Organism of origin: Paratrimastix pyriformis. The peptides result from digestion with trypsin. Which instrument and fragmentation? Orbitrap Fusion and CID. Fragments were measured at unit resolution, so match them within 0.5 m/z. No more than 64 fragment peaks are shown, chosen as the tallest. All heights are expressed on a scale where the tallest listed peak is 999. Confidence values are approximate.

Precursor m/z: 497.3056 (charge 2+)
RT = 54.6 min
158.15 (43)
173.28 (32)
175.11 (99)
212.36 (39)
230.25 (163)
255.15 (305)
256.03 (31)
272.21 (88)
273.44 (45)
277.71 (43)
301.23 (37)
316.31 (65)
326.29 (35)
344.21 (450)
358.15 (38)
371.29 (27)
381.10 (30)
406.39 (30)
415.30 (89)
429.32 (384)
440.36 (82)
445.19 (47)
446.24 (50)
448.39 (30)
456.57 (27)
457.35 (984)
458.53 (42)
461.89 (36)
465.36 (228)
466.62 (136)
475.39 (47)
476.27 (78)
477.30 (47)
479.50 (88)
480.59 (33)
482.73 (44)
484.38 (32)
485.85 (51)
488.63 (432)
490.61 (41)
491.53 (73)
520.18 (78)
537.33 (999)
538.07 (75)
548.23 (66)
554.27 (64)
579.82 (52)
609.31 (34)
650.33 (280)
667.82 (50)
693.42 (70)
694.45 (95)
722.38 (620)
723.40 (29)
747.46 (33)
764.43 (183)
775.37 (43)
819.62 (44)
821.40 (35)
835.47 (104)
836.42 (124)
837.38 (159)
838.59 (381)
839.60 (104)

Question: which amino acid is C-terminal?
R, that is, arginine.

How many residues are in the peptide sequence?
7 amino acid residues.

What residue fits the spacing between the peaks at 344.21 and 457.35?
Spacing 113.14 -> leucine or isoleucine (L/I), residue mass 113.08.

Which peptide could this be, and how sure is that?
* [TMT6plex]-NIPPAPR (0.95)

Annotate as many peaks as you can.
y1 +R at 175.11; y2 +P at 272.21; y5 +PPA at 537.33; y6 +I at 650.33; b1 +[TMT6plex]-N at 344.21; b2 +I at 457.35; b3 +P at 554.27; b5 +PA at 722.38; b6 +P at 819.62; y1-NH3 at 158.15; y2-NH3 at 255.15; a1 at 316.31; a2 at 429.32; a5 at 694.45; b2-NH3 or y4 at 440.36; prec-H2O 2+ at 488.63; b2 isotope at 458.53; b5 isotope at 723.40

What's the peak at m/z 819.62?
It is b6 at m/z 819.62: the first 6 residues (NIPPAP), charge 1+.

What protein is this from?
Heat shock cognate 70 kDa protein (PAPYR_3570, A0ABQ8ULX2), residues 467 to 473; number of other genes with the same peptide: 2.